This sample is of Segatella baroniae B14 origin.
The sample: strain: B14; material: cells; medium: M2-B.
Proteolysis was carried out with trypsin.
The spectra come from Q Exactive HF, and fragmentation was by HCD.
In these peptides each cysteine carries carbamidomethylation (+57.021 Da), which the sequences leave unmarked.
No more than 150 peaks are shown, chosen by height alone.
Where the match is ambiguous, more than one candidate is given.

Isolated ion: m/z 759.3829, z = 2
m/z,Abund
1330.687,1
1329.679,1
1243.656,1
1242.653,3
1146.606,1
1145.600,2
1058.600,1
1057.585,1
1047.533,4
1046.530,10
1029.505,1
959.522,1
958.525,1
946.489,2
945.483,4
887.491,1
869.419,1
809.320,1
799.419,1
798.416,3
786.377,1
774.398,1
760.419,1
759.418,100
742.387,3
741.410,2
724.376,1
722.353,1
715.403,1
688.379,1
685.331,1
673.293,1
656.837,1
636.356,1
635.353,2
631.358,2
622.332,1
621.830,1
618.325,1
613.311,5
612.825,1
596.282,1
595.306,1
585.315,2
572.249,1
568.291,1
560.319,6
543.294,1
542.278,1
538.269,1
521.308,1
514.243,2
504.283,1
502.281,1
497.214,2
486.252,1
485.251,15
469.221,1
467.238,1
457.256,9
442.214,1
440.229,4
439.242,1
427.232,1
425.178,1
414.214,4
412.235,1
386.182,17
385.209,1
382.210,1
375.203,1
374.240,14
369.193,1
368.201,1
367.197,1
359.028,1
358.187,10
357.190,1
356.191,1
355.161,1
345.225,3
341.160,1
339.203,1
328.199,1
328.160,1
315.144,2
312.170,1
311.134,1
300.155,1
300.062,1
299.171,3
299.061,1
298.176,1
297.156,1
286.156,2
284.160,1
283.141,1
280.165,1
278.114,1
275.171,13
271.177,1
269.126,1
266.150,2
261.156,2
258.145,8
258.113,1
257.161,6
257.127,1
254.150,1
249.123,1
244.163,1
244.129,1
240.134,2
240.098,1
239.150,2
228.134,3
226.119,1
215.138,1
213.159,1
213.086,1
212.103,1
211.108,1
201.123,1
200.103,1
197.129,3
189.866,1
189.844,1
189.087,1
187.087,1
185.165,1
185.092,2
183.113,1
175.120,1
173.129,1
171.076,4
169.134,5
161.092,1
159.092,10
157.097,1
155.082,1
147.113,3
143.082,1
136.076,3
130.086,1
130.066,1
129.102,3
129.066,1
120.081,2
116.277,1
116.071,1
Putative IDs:
* STSPVTFYNFLNK: 99%
PTMs: none | Formula: C71H104N16O21 | Calculated monoisotopic mass: 1516.7562 Da | Precursor mass error: -3.3 ppm | Backbone bonds with an ion: 11 of 12 | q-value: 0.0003 | Organism: Segatella baroniae | Residues whose order the peaks leave open: S1-T2
Peaks accounted for:
- 120.081: Imm-F
- 129.102: y1-18
- 130.086: y1-17
- 136.076: Imm-Y
- 147.113: y1
- 161.092: a2
- 171.076: b2-18
- 189.087: b2
- 244.129: y2-17
- 261.156: y2
- 266.150: internal-SPV-18
- 280.165: internal-PVT-18
- 284.160: internal-SPV
- 298.176: internal-PVT
- 355.161: b4-18
- 374.240: y3
- 375.203: internal-NFL
- 385.209: internal-TSPV
- 504.283: y4-17
- 521.308: y4
- 538.269: internal-YNFL
- 572.249: internal-FYNF
- 612.825: y10-18^2+
- 613.311: y10-17^2+
- 618.325: y5-17
- 621.830: y10^2+
- 622.332: y10^2+ 13C
- 635.353: y5
- 636.356: y5 13C
- 656.837: y11-17^2+
- 722.353: internal-PVTFYN
- 798.416: y6
- 799.419: y6 13C
- 945.483: y7
- 946.489: y7 13C
- 1029.505: y8-17
- 1046.530: y8
- 1047.533: y8 13C
- 1145.600: y9
- 1146.606: y9 13C
- 1242.653: y10
- 1243.656: y10 13C
- 1329.679: y11
- 1330.687: y11 13C